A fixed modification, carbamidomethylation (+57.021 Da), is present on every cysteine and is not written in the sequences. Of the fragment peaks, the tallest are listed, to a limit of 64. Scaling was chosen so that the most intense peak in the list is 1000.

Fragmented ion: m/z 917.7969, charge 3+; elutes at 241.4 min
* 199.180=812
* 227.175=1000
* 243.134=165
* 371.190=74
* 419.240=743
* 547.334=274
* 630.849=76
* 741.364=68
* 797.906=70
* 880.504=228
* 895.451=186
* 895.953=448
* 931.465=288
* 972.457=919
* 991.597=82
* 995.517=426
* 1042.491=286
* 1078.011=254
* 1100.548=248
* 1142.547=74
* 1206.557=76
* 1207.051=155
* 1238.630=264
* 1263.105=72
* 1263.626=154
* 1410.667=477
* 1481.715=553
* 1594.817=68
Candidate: LLLEQASCELLAGDGWDAYVKPFR
Probability: 0.99
Modified residues: only the fixed ones
Monoisotopic mass: 2750.3738 Da
Matched intensity: 71%
Species: Pseudomonas putida
Precursor neutral mass: 2750.369 Da
Fragment matches: [(199.180, "a2"), (227.175, "b2"), (243.134, "internal-LE"), (371.190, "internal-LEQ"), (419.240, "y3"), (547.334, "y4"), (741.364, "y13++"), (797.906, "y14++"), (880.504, "y7"), (995.517, "y8"), (1042.491, "y18++"), (1078.011, "y19++"), (1206.557, "y21++"), (1207.051, "y21++ isotope"), (1238.630, "y10"), (1263.105, "y22++"), (1410.667, "y12"), (1481.715, "y13"), (1594.817, "y14")]

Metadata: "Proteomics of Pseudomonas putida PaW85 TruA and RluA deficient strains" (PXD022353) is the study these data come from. The origin of the sample is Pseudomonas putida KT2440. Recorded for this sample: strain: PaW85 (KT2440 isogenic); material: whole cells; genotype: rluA deletion; medium: M9 glucose + casamino acids; time: mid-log phase. Proteolysis was carried out with trypsin. Acquisition instrument: LTQ Orbitrap XL.